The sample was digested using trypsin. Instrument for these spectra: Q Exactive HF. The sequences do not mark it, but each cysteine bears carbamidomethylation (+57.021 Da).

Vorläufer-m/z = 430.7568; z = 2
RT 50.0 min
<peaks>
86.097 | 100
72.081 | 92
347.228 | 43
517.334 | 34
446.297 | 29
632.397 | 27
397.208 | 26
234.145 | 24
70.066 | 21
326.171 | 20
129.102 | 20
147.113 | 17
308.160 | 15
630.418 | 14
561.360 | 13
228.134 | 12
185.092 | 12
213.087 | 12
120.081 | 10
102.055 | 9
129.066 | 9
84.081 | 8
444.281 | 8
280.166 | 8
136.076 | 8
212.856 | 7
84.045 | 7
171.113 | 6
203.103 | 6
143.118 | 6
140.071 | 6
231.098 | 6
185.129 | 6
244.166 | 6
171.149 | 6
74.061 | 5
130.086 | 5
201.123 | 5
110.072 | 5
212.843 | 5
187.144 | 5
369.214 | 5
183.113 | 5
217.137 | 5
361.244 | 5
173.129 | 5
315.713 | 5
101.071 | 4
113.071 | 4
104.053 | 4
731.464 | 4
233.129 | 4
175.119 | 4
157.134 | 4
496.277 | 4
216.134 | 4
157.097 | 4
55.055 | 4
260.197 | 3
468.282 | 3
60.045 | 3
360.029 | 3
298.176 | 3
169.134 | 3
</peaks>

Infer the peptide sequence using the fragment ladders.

The uncharged mass of the precursor at m/z 430.7568 (2+) is 859.499 Da.

y ladder, starting at 19.018 for water plus a proton, read from the C-terminus:
y1 147.113: +128.095 = K
y2 234.145: +87.032 = S
y3 347.228: +113.083 = L/I
y4 446.297: +99.069 = V
y5 517.334: +71.037 = A
y6 630.418: +113.084 = L/I
y7 731.464: +101.046 = T
Delta mass, final y ion to intact peptide (MH+): 129.04 = E

Peptide: ETLAVLSK | calculated mass: 859.501 Da. The masses do not tell L from I, so that choice is not read from the ladders.

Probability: 99%
Ion assignments: 86.097 imm(L/I); 72.081 imm(V); 347.228 y3; 517.334 y5; 446.297 y4; 397.208 b4-H2O; 234.145 y2; 326.171 b3-H2O; 129.102 y1-H2O; 147.113 y1; 630.418 y6; 213.087 b2-H2O; 102.055 a1; 84.081 imm(K-NH3); 84.045 imm(E-H2O); 171.113 int(AV); 203.103 a2; 143.118 int(AV-CO); 231.098 b2; 185.129 int(LA); 74.061 imm(T); 130.086 y1-NH3; 201.123 int(LS); 183.113 int(LS-H2O); 173.129 int(LS-CO); 315.713 y6^2; 731.464 y7; 157.134 int(LA-CO); 496.277 b5-H2O; 216.134 y2-H2O; 60.045 imm(S)